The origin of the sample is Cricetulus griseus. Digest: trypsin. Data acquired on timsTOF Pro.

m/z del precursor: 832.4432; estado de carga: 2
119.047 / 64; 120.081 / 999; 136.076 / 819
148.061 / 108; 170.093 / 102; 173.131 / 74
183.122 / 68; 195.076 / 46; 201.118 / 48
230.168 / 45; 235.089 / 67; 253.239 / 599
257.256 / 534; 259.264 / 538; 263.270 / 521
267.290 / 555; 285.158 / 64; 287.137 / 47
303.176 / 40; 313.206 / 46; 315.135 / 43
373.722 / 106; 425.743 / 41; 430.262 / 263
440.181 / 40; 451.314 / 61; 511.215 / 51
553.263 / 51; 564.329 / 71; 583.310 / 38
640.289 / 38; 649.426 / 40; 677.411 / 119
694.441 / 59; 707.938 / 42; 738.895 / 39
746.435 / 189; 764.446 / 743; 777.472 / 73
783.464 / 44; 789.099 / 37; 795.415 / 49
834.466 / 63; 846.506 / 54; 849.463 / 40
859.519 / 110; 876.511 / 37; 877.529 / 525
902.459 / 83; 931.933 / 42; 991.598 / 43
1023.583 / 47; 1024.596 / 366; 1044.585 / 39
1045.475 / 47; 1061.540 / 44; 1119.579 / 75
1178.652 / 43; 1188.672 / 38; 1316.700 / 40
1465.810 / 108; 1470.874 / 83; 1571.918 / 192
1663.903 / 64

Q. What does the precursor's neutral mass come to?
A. 1662.872 Da, i.e. (m/z − 1.00728) × 2.

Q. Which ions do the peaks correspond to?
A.
ion	m/z
y1	148.061
y2	235.089
y5	640.289
b3	564.329
b4	677.411
b5	764.446
b6	877.529
b7	1024.596
b9	1316.700
b5-H2O	746.435
b6-H2O	859.519
int FYE	440.181
int LFYE	553.263
Imm-F	120.081
Imm-Y	136.076

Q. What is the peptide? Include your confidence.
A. (+304.21)-STAISLFYELSE [firm, 99%]

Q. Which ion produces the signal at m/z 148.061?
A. The peak at m/z 148.061 comes from y1, that is, the last residue (E), charge 1+.

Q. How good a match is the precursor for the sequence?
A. With a calculated m/z of 832.4411, the error comes to +2.5 ppm.

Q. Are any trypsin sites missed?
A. None were missed.

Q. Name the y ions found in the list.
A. y1, y2 and y5.